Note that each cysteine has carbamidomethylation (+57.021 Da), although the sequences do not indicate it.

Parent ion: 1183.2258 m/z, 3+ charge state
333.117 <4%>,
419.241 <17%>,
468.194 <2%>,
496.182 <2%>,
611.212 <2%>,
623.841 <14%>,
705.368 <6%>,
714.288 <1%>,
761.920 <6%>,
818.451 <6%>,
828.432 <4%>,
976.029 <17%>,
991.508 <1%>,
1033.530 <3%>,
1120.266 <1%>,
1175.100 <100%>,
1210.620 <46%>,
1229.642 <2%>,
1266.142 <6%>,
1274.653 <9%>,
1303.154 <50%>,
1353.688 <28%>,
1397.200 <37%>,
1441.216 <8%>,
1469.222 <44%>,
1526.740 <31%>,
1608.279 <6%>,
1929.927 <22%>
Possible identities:
- W[+31.9898]NYDGSSTGQAPGEDSEVILYPQAIFRDPFR: good
Calculated monoisotopic mass: 3546.6328 Da; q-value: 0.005
Marked peaks: 1175.100 = y20^2; 1303.154 = y23^2; 1210.620 = y21^2; 1469.222 = y27^2; 1397.200 = y25^2; 1526.740 = y28^2; 1353.688 = y24^2; 976.029 = y16^2; 419.241 = y3; 623.841 = y10^2; 1274.653 = y22^2; 1266.142 = y22-17^2; 818.451 = y13^2; 705.368 = y11^2; 761.920 = y12^2; 1608.279 = y29^2; 333.117 = b2; 1033.530 = y17^2; 496.182 = b3; 611.212 = b4; 1229.642 = y10-17; 468.194 = a3

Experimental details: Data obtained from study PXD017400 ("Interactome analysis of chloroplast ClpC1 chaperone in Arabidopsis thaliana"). The sample derives from Arabidopsis thaliana. Sample details: material: rosette leaf, StrepTactin affinity eluate. The proteins had been digested by trypsin. The experiment used Q Exactive as its mass spectrometer.